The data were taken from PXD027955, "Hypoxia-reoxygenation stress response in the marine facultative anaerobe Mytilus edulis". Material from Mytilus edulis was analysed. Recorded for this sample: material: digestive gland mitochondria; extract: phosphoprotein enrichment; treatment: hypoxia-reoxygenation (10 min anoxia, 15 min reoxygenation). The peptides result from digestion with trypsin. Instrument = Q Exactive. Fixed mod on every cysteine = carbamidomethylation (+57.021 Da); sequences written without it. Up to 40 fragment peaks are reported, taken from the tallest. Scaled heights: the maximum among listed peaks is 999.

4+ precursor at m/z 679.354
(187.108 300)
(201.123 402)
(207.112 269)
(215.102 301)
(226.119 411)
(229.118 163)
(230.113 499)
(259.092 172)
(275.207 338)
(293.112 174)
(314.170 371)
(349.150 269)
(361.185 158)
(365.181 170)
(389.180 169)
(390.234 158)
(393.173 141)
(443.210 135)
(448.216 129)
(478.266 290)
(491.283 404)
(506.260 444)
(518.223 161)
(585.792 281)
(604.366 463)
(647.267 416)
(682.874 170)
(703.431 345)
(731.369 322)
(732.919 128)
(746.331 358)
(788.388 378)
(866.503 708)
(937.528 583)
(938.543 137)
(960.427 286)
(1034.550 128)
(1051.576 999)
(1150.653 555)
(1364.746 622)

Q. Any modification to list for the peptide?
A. Negative.

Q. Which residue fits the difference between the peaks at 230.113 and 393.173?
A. The spacing comes out at 163.060. That corresponds to tyrosine (Y), residue mass 163.063.

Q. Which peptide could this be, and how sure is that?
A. TGAYLPGAYEEVVDVVNAYVLTDKK
Confidence: near certain
Alternative assignments: n/a

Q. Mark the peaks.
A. y3-NH3++ = 187.108, internal EV-CO = 201.123, internal VD = 215.102, internal PGA = 226.119, internal EV = 229.118, b3 = 230.113, internal EE = 259.092, y2 = 275.207, internal YE = 293.112, internal VVD = 314.170, internal NAY = 349.150, a4 = 365.181, internal PGAY = 389.180, y3 = 390.234, b4 = 393.173, internal EVVD = 443.210, internal VNAY = 448.216, a5 = 478.266, y4 = 491.283, b5 = 506.260, internal PGAYE = 518.223, y5 = 604.366, internal PGAYEE = 647.267, y12++ = 682.874, y6 = 703.431, b8 = 731.369, y7 = 866.503, y8 = 937.528, y9-NH3 = 1034.550, y9 = 1051.576, y10 = 1150.653, y12 = 1364.746

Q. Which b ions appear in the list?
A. b3, b4, b5 and b8.

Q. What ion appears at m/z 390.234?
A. It is y3 at m/z 390.234: the last 3 residues (DKK), charge 1+.

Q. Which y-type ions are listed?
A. y2, y3, y4, y5, y6, y7, y8, y9, y10 and y12.